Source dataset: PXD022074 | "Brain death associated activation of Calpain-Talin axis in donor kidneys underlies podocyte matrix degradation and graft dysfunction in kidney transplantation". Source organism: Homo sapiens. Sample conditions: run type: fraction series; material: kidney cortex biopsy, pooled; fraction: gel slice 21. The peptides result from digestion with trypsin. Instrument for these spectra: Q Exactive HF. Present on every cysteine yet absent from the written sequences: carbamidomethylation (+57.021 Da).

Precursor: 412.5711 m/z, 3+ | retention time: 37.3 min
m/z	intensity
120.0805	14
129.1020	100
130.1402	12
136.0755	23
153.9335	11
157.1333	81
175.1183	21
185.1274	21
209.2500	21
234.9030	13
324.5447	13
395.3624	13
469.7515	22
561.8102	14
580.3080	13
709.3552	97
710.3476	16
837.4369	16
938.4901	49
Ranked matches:
1. LAITKEELYR - 0.99
Elemental formula: C56H94N14O17
Calculated monoisotopic mass: 1234.6921 Da
Explained intensity: 63%
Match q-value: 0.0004
From protein: ADP-ribosylation factor-like protein 5B (ARL5B, Q96KC2)
Species: Homo sapiens
Measured neutral mass: 1234.691 Da
Annotation:
120.0805	14	?
129.1020	100	?
130.1402	12	?
136.0755	23	immonium Y
153.9335	11	?
157.1333	81	a2
175.1183	21	y1
185.1274	21	b2
209.2500	21	?
234.9030	13	?
324.5447	13	?
395.3624	13	?
469.7515	22	y7^2
561.8102	14	y9^2
580.3080	13	y4
709.3552	97	y5
710.3476	16	?
837.4369	16	y6
938.4901	49	y7